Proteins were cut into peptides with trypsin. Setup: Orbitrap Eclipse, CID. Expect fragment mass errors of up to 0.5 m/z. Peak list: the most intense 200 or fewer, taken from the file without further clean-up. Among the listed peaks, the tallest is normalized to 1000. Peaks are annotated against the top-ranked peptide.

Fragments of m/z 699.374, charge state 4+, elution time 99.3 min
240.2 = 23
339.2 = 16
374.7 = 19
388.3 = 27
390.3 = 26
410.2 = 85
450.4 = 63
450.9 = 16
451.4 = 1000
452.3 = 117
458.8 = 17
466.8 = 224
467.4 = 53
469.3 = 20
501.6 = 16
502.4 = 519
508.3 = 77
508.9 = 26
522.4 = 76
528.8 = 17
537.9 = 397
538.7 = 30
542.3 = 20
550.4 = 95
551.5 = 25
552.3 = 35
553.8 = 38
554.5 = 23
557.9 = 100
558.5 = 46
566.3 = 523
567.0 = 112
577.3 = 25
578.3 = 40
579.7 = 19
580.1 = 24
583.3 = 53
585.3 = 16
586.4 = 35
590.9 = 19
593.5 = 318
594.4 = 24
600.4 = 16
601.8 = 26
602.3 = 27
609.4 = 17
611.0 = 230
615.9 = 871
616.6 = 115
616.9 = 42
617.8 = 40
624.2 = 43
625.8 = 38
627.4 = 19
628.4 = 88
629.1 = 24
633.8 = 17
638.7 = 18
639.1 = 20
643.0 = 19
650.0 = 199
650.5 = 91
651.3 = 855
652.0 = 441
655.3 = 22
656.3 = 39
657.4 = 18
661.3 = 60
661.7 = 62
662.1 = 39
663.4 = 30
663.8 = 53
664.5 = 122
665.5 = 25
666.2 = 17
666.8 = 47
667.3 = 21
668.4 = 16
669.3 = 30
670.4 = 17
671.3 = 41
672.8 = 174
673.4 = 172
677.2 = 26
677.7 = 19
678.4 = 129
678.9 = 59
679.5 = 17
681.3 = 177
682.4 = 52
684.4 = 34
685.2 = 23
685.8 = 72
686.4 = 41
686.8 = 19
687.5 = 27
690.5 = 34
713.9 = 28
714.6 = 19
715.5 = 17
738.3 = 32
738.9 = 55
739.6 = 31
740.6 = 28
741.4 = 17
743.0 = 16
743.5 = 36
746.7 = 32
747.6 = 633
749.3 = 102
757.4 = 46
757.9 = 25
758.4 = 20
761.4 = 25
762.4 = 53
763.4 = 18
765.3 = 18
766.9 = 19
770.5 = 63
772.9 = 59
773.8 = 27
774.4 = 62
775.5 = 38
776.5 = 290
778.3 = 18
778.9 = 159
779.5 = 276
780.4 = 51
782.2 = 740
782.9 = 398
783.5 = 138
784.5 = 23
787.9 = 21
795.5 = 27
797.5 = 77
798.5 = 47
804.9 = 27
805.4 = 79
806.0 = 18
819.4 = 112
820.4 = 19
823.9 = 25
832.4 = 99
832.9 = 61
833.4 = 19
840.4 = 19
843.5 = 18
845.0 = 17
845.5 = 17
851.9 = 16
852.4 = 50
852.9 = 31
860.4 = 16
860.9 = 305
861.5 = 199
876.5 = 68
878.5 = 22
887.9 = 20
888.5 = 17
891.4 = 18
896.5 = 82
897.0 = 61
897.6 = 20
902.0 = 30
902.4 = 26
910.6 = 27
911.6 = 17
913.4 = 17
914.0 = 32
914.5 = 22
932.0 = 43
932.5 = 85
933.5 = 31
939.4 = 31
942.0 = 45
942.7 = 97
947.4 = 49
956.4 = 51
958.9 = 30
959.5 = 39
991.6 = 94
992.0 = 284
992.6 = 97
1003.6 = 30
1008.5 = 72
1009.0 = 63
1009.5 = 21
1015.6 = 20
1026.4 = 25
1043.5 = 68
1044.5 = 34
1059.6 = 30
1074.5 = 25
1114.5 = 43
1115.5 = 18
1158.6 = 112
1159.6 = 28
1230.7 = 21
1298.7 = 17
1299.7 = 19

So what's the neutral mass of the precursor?
The expression (m/z − 1.00728) × 4 evaluates to 2793.467 Da.

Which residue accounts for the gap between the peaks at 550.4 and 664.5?
Measured gap 114.1 versus residue mass 114.0: a match to asparagine (N).

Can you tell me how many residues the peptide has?
21 residues long.

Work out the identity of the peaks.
{"451.4": "y1", "550.4": "y2", "664.5": "y3", "779.5": "y4", "878.5": "y5", "992.6": "y6", "611.0": "y8^2+", "747.6": "y10^2+", "782.9": "y11^2+", "832.4": "y12^2+", "860.9": "y13^2+", "896.5": "y14^2+", "819.4": "b5", "410.2": "b5^2+", "932.5": "b6", "1003.6": "b7", "502.4": "b7^2+", "1074.5": "b8", "537.9": "b8^2+", "566.3": "b9^2+", "1230.7": "b10", "615.9": "b10^2+", "651.3": "b11^2+", "778.9": "b13-H2O^2+", "452.3": "y1 isotope", "551.5": "y2 isotope", "665.5": "y3 isotope", "780.4": "y4 isotope", "820.4": "b5 isotope", "933.5": "b6 isotope"}

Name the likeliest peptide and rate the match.
(+304.21)-GWEAAIAAGVASWNNNVDNVK(+304.21) - 0.99

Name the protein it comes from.
Extracellular small neutral protease (KY5_0090c, A0A291Q0S3), residues 53 to 73.

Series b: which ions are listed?
b5, b6, b7, b8, b9, b10 and b11.

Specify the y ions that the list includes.
y1, y2, y3, y4, y5, y6, y8, y10, y11, y12, y13 and y14.

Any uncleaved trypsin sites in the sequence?
No missed cleavages.